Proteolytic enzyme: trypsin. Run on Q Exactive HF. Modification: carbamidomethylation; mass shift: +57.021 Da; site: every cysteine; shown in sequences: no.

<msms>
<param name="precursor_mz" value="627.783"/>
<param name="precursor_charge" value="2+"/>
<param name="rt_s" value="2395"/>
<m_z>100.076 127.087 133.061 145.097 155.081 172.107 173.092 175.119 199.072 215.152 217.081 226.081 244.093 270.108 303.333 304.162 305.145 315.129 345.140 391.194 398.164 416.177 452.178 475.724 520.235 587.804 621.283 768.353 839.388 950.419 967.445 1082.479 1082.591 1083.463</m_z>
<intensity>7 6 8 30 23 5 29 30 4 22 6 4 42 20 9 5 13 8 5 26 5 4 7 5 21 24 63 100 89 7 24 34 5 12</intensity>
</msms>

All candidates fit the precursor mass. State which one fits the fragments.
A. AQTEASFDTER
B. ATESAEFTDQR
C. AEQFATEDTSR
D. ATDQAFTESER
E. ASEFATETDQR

Select D (ATDQAFTESER).

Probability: 0.99
Peak assignments: a2+ at 145.097, b2-H2O+ at 155.081, b2+ at 173.092, y1+ at 175.119, internal-TD-H2O at 199.072, internal-TD at 217.081, internal-DQ at 244.093, b3-H2O+ at 270.108, y2+ at 304.162, internal-DQA at 315.129, internal-TDQ at 345.140, y3+ at 391.194, b4-H2O+ at 398.164, b4+ at 416.177, y4+ at 520.235, y5+ at 621.283, y6+ at 768.353, y7+ at 839.388, y8-NH3+ at 950.419, y8+ at 967.445, y9+ at 1082.479